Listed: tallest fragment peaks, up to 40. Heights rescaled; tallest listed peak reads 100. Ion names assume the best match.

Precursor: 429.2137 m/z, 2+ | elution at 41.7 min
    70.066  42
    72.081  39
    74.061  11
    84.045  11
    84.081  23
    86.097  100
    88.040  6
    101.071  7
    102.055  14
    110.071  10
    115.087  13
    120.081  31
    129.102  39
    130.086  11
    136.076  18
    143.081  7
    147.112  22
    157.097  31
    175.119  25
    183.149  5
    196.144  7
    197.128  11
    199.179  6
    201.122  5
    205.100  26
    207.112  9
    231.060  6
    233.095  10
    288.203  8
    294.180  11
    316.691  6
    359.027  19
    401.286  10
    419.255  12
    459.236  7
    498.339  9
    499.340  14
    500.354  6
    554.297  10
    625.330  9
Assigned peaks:
immonium P: 70.066
a1: 74.061
immonium K-NH3: 84.081
immonium F: 120.081
y1-H2O: 129.102
y1-NH3: 130.086
immonium Y: 136.076
y1: 147.112
a2: 205.100
b2: 233.095
y2: 294.180
y4: 554.297
y5: 625.330
Top candidate: TMAPYFK (0.99)
Formula: C41H60N8O10S
Theoretical neutral mass: 856.4153 Da
Precursor mass error: -2.9 ppm
Intensity explained: 39%
Cleavages seen: 4 of 6
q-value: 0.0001
Precursor neutral mass: 856.413 Da

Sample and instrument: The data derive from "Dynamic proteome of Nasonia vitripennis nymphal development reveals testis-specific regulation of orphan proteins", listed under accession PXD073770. Sample organism: Nasonia vitripennis. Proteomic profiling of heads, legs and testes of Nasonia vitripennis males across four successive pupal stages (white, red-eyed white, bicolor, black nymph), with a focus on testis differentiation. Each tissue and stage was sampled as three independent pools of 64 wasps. The digest was prepared with trypsin. The instrument in this experiment was Q Exactive HF.